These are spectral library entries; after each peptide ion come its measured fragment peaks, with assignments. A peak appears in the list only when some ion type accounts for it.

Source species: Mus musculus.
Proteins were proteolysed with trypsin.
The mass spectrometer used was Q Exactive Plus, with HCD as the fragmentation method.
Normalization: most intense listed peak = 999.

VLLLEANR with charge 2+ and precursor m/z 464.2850
(86.097, 999) imm L/I
(715.407, 466) y6
(185.164, 465) a2
(72.081, 352) imm V
(213.159, 336) b2
(602.324, 321) y5
(489.240, 235) y4
(199.180, 133) internal LL-CO
(215.139, 106) internal LE-CO
(360.198, 90) y3
(175.119, 84) y1
(227.175, 56) internal LL
(828.487, 50) y7
(326.244, 45) b3
(243.135, 39) internal LE
(102.055, 38) imm E
(84.045, 29) imm E-H2O
ID confidence: confident

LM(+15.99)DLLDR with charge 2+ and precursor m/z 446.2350
(86.097, 999) imm L/I
(631.339, 486) y5
(175.119, 246) y1
(516.313, 201) y4
(414.234, 144) precursor-CH4SO++
(403.230, 136) y3
(714.376, 128) y6-CH4SO
(197.128, 104) b2-CH4SO
(778.372, 99) y6
(376.153, 65) b3
(290.145, 57) y2
ID confidence: confident

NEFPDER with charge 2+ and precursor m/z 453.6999
(70.066, 999) imm P
(175.119, 997) y1
(304.161, 749) y2
(516.240, 574) y4
(120.081, 478) imm F
(102.055, 406) imm E
(216.098, 345) a2
(84.045, 341) imm E-H2O
(663.307, 275) y5
(87.056, 238) a1
(244.093, 238) b2
ID confidence: confident

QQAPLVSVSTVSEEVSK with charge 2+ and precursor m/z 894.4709
(1151.581, 999) y11
(1460.784, 694) y14
(965.480, 548) y9
(240.097, 519) b2-NH3
(885.963, 448) precursor-NH3++
(310.151, 424) b3-H2O
(257.125, 418) b2
(239.114, 403) b2-H2O
(885.469, 368) precursor-H2O++
(328.161, 358) b3
(1250.648, 340) y12
(521.270, 336) b5-NH3
(183.149, 335) internal PL-CO
(311.133, 335) b3-NH3
(408.187, 314) b4-NH3
(678.328, 312) y6
(211.144, 260) internal PL
(129.102, 246) y1-H2O
(373.207, 223) internal VSVS
(147.112, 218) y1
(1531.804, 190) y15
(234.144, 174) y2
(1064.542, 164) y10
(462.257, 149) y4
(169.097, 145) internal AP
ID confidence: confident

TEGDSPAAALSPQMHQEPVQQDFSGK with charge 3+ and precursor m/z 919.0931
(1005.497, 999) y9
(203.102, 919) a2
(231.097, 822) b2
(878.408, 657) y15++
(1133.548, 621) y21++
(921.921, 558) y16++
(1013.985, 469) y18++
(1755.803, 460) y15
(1050.004, 457) y19++ isotope
(438.233, 437) y4
(978.967, 353) y17++ isotope
(1049.508, 320) y19++
(240.134, 318) internal PAA
(1399.657, 317) y12
(291.166, 294) y3
(311.170, 293) internal PAAA
(553.262, 267) y5
(978.465, 260) y17++
(1085.524, 260) y20++ isotope
(1262.604, 253) y11
(681.318, 244) y6
(260.087, 235) internal GDS
(809.374, 221) y7
(472.168, 214) b5-H2O
(403.145, 203) b4
(490.178, 200) b5
(1842.842, 193) y16
(751.320, 188) internal PQMHQE
(511.287, 180) internal PAAALS
(288.118, 177) b3
(1245.564, 155) y11-NH3
(1085.023, 142) y20++
(204.134, 137) y2
ID confidence: confident